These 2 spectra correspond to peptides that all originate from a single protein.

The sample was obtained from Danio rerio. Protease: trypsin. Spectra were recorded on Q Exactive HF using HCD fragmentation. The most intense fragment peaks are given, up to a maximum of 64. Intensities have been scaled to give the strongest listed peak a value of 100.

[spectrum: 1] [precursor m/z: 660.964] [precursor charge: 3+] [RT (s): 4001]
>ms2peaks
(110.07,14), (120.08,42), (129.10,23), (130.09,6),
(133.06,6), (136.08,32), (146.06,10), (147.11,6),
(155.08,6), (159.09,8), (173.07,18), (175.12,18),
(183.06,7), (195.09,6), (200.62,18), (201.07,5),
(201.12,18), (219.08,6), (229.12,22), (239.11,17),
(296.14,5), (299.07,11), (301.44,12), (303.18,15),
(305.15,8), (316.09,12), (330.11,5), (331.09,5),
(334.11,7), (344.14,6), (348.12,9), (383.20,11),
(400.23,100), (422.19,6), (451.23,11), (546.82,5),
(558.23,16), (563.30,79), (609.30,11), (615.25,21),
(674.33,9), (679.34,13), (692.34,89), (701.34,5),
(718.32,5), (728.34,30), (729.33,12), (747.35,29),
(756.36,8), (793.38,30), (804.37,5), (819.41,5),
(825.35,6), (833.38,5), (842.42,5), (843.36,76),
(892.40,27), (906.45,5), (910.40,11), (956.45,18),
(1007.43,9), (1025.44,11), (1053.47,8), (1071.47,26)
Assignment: THGFDGLDLDW(+31.99)EYPGAR [90%]
Matched peaks:
y4+: 400.23
y6+: 692.34
y5+: 563.30
b8+: 843.36
Imm-F: 120.08
Imm-Y: 136.08
b7+: 728.34
y7-H2O+: 892.40
b10+: 1071.47
int. LD: 229.12
b6+: 615.25
y1+: 175.12
y4++: 200.62
b9+: 956.45
int. LD-CO: 201.12
b2+: 239.11
b5+: 558.23
y3+: 303.18
Imm-H: 110.07
y7+: 910.40
y8+: 1025.44
y4-NH3+: 383.20
y8-H2O+: 1007.43
int. W(+31.99)E: 348.12
y6-H2O+: 674.33
b10-H2O+: 1053.47
Imm-W: 159.09
int. DW(+31.99): 334.11
int. HG: 195.09
b8++: 422.19
int. PG: 155.08
int. DLD: 344.14
b8-H2O+: 825.35
int. W(+31.99)E-H2O: 330.11

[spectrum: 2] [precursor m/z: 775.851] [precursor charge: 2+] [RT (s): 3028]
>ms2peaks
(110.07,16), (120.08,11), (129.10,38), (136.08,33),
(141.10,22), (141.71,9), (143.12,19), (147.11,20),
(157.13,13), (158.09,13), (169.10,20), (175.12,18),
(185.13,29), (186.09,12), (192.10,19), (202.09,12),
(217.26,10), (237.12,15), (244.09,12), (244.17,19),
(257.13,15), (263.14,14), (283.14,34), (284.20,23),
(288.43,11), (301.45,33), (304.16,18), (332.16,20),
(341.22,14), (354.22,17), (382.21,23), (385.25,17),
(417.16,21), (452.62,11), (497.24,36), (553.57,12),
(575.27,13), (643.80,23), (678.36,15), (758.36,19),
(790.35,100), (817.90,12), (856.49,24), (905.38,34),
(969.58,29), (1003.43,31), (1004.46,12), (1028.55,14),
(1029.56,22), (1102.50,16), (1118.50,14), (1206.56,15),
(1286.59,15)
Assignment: YTPANVDPYLC(+57.02)TH [99%]
Matched peaks:
y6+: 790.35
int. PANVD: 497.24
y7+: 905.38
int. PAN: 283.14
Imm-Y: 136.08
y11++: 643.80
int. PANV: 382.21
y3+: 417.16
Imm-H: 110.07
y11+: 1286.59
y2+: 257.13
a2+: 237.12
y9+: 1118.50
y8+: 1004.46

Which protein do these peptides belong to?
Chitinase, acidic.3 isoform X1 (chia.3, A0AC58GPZ0).

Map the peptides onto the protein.
YTPANVDPYLCTH (40-52), THGFDGLDLDWEYPGAR (129-145).

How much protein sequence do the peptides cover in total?
6% of the protein: 30 of 471 residues.